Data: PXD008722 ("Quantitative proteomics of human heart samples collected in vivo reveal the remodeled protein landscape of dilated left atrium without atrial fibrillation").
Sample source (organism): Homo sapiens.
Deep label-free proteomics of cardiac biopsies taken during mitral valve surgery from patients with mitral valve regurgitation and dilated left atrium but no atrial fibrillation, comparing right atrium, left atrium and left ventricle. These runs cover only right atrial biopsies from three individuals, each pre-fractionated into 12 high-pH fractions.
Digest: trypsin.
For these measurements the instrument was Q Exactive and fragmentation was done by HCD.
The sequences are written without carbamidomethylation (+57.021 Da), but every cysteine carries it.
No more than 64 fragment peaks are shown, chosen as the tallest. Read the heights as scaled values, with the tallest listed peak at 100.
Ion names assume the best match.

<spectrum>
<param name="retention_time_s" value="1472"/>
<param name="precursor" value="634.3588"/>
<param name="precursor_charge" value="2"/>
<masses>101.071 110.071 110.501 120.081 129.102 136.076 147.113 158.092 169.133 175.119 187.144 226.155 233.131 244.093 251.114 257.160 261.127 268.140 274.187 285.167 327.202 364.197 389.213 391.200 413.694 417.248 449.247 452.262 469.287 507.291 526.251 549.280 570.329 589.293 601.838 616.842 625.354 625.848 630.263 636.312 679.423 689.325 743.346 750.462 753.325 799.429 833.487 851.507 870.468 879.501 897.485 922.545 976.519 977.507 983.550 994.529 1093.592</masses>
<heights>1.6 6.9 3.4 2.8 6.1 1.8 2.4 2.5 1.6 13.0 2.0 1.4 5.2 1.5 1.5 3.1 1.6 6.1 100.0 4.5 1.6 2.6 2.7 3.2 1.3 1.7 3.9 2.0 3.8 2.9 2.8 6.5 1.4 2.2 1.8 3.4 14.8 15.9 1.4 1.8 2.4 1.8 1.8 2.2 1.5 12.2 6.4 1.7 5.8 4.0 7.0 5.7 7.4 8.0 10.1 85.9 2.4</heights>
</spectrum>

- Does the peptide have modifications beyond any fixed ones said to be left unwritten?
  Modifications to report: none.

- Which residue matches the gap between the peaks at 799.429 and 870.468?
  The two peaks differ by 71.039; this matches alanine (A), residue mass 71.037.

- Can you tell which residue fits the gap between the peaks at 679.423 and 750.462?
  The spacing comes out at 71.039. That corresponds to alanine (A), residue mass 71.037.

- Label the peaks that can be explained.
  175.119	y1 +R
274.187	y2 +V
389.213	y3 +D
589.293	y5 +AE
799.429	y7 +PL
870.468	y8 +A
983.550	y9 +L
570.329	y10 2+ +R
285.167	b2 +QR
469.287	b4 +LA
679.423	b6 +PL
750.462	b7 +A
879.501	b8 +E
994.529	b9 +D
1093.592	b10 +V
158.092	y1-NH3
257.160	y2-NH3
268.140	b2-NH3
452.262	b4-NH3
976.519	b9-H2O
977.507	b9-NH3
101.071	a1
851.507	a8
625.354	prec-H2O 2+
625.848	prec-NH3 2+
526.251	int(PLAED)

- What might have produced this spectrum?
  #1 QRLAPLAEDVR (99%)

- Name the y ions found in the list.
  y1, y2, y3, y5, y7, y8, y9 and y10.

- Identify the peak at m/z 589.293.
  mz=589.293; ion=y5; description=the last 5 residues (AEDVR), charge 1+

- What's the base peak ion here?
  Peak m/z 274.187 -> y2: the last 2 residues (VR), charge 1+.